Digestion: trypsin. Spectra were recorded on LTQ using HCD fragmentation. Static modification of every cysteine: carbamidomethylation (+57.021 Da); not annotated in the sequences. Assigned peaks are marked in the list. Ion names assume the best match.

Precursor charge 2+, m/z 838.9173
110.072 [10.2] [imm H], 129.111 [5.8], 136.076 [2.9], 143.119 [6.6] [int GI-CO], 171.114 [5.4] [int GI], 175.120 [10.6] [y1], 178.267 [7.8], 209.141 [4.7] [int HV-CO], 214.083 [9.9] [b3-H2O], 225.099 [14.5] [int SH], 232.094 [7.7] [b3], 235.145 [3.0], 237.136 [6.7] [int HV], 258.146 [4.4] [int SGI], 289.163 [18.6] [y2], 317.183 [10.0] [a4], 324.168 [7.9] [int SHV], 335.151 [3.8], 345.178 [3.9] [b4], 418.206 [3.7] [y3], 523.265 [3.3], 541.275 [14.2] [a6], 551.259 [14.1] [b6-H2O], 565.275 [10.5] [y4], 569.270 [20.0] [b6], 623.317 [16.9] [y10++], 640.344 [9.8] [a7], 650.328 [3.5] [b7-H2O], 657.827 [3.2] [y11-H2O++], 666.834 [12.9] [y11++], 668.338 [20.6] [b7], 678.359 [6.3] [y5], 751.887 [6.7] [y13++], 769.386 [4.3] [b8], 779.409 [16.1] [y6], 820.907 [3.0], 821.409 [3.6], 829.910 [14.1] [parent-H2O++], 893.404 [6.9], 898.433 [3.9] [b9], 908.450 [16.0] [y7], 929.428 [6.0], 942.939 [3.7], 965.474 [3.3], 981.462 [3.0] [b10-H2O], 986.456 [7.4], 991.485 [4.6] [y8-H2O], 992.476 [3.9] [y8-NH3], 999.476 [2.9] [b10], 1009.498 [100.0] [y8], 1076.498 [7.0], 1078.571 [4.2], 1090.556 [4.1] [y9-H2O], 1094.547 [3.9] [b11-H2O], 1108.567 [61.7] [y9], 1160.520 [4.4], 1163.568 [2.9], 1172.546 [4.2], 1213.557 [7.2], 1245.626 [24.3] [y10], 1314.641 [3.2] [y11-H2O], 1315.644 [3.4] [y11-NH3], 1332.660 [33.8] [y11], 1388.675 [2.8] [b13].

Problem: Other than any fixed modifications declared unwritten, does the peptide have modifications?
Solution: None to report.

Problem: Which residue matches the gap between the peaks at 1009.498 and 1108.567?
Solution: Between the peaks lies a gap of 99.069, matching valine (V), for which the residue mass is 99.068.

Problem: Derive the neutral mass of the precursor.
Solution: 1675.820 Da, from (m/z − 1.00728) × 2.

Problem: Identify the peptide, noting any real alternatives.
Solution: SSGISHVTETIFENR
Assignment confidence: high

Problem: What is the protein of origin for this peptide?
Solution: UDP-N-acetylglucosamine 1-carboxyvinyltransferase (murA, Q2KCP0), residues 329 to 343.

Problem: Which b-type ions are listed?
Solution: b3, b4, b6, b7, b8, b9, b10 and b13.

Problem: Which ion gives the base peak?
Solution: The peak at m/z 1009.498 is y8: the last 8 residues (TETIFENR), charge 1+.

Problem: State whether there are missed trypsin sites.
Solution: No missed cleavages.